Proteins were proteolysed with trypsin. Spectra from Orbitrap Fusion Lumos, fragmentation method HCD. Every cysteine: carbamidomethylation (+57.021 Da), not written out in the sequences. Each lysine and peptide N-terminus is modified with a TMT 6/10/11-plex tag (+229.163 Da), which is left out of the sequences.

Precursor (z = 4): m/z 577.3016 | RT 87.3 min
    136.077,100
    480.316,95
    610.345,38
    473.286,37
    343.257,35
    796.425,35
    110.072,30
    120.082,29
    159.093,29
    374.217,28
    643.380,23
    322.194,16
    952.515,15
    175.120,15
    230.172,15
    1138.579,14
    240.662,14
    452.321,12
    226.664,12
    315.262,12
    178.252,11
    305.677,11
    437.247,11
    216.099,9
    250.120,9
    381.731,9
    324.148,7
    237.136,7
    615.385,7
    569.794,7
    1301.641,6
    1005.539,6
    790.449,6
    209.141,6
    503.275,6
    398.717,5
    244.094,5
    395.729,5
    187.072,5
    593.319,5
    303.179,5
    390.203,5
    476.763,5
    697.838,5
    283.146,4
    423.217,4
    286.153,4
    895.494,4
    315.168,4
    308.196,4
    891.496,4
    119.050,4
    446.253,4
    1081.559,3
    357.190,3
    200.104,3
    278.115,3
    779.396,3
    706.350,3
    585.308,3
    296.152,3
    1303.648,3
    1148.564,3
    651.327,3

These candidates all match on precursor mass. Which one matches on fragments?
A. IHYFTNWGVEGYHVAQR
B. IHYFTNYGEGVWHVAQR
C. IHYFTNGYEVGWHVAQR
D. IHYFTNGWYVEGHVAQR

Option B. Matched fragment ions of the b and y series: 19 for A, 28 for B, 24 for C and 20 for D.

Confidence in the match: near certain, 99%
Peak annotations: 136.077: imm(Y), 480.316: b2, 610.345: y5, 473.286: y4, 343.257: b1, 796.425: y6, 110.072: imm(H), 120.082: imm(F), 159.093: imm(W), 374.217: y3, 643.380: b3, 322.194: b3++, 952.515: y8, 175.120: y1, 230.172: whole tag, 1138.579: y10, 240.662: b2++, 452.321: a2, 315.262: a1, 305.677: y5++, 437.247: b5-H2O++, 216.099: int TN, 250.120: int NY-CO, 324.148: int WH, 237.136: int HV, 615.385: a3, 569.794: y10++, 1301.641: y11, 1005.539: b6, 790.449: b4, 209.141: int HV-CO, 503.275: b6++, 398.717: y6++, 244.094: int GEG, 395.729: b4++, 187.072: int GE, 593.319: y5-NH3, 303.179: y2, 390.203: y6-NH3++, 476.763: y8++, 697.838: b10-NH3++, 423.217: int VWH, 286.153: y2-NH3, 895.494: y7, 891.496: b5, 446.253: b5++, 1081.559: y9, 357.190: y3-NH3, 200.104: int AQ, 278.115: int NY, 779.396: y6-NH3, 706.350: b10++, 296.152: int WH-CO, 651.327: y11++